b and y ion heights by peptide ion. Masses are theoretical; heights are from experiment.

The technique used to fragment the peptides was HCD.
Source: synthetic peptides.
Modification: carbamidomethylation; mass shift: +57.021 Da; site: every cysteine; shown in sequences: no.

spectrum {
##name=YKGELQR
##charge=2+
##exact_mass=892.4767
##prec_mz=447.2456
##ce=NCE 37
175.119:23 = y_1
292.166:3 = b_2
303.178:2 = y_2
365.714:12 = y_6 2+
416.262:11 = y_3
545.304:7 = y_4
602.326:100 = y_5
730.421:12 = y_6
}

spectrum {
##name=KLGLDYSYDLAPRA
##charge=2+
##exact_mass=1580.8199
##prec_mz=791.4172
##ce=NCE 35
242.186:14 = b_2
246.156:1 = y_2
299.208:7 = b_3
343.209:25 = y_3
412.292:9 = b_4
414.246:20 = y_4
527.330:100 = y_5
642.357:13 = y_6
690.382:4 = b_6
727.370:1 = y_13 2+
746.893:2 = b_13 2+
777.414:3 = b_7
805.420:17 = y_7
892.452:31 = y_8
940.477:1 = b_8
1055.504:55 = b_9
1055.516:55 = y_9
1168.589:1 = b_10
1170.543:36 = y_10
1239.626:2 = b_11
1283.627:8 = y_11
1340.648:47 = y_12
1453.732:14 = y_13
}

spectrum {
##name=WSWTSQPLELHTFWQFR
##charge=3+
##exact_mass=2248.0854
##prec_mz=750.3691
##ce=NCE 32
175.119:18 = y_1
274.119:32 = b_2
322.187:4 = y_2
392.200:2 = y_5 2+
450.246:10 = y_3
511.254:4 = y_7 2+
561.246:2 = b_4
567.796:4 = y_8 2+
632.317:8 = y_9 2+
636.325:14 = y_4
688.859:4 = y_10 2+
737.385:100 = y_11 2+
783.394:22 = y_5
801.415:3 = y_12 2+
844.931:33 = y_13 2+
884.441:36 = y_6
895.455:34 = y_14 2+
988.494:27 = y_15 2+
1021.500:35 = y_7
1032.010:12 = y_16 2+
1134.584:25 = y_8
1263.627:10 = y_9
1473.764:31 = y_11
}

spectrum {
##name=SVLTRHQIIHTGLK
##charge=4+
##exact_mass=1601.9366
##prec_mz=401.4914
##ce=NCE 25
147.113:4 = y_1
159.113:54 = y_3 2+
187.108:10 = b_2
209.637:1 = y_4 2+
260.197:1 = y_2
278.166:2 = y_5 2+
300.192:1 = b_3
317.218:2 = y_3
334.708:2 = y_6 2+
347.703:1 = b_6 2+
349.542:1 = y_9 3+
391.250:1 = y_7 2+
395.900:1 = b_10 3+
401.239:3 = b_4
401.575:1 = y_10 3+
411.733:1 = b_7 2+
418.266:6 = y_4
429.582:2 = b_11 3+
435.258:13 = y_11 3+
448.590:1 = b_12 3+
455.279:1 = y_8 2+
468.275:2 = b_8 2+
472.953:100 = y_12 3+
505.975:5 = y_13 3+
523.809:1 = y_9 2+
524.817:1 = b_9 2+
555.325:7 = y_5
593.346:1 = b_10 2+
601.859:2 = y_10 2+
643.870:1 = b_11 2+
652.383:7 = y_11 2+
668.409:7 = y_6
672.381:1 = b_12 2+
694.399:1 = b_6
708.925:1 = y_12 2+
781.493:2 = y_7
822.458:1 = b_7
909.552:1 = y_8
1048.626:1 = b_9
}

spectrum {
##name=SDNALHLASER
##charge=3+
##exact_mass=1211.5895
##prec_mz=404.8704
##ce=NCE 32
175.119:25 = y_1
203.066:21 = b_2
317.109:3 = b_3
356.690:67 = y_6 2+
388.146:2 = b_4
391.194:21 = y_3
413.233:11 = y_7 2+
448.751:7 = y_8 2+
462.231:78 = y_4
505.773:8 = y_9 2+
563.286:6 = y_10 2+
575.315:100 = y_5
712.374:71 = y_6
825.458:15 = y_7
896.495:4 = y_8
}

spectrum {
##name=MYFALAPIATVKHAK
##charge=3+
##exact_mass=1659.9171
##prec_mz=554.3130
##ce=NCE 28
147.113:11 = y_1
218.150:3 = y_2
295.111:41 = b_2
342.214:1 = y_6 2+
355.209:4 = y_3
377.732:1 = y_7 2+
442.180:12 = b_3
482.801:63 = y_9 2+
483.304:27 = y_4
513.217:3 = b_4
518.319:42 = y_10 2+
574.861:32 = y_11 2+
582.372:3 = y_5
610.380:44 = y_12 2+
626.301:1 = b_5
683.420:8 = y_6
683.914:100 = y_13 2+
697.338:3 = b_6
754.457:12 = y_7
757.913:6 = b_14 2+
765.446:19 = y_14 2+
867.541:4 = y_8
964.594:56 = y_9
1035.631:8 = y_10
1148.715:3 = y_11
}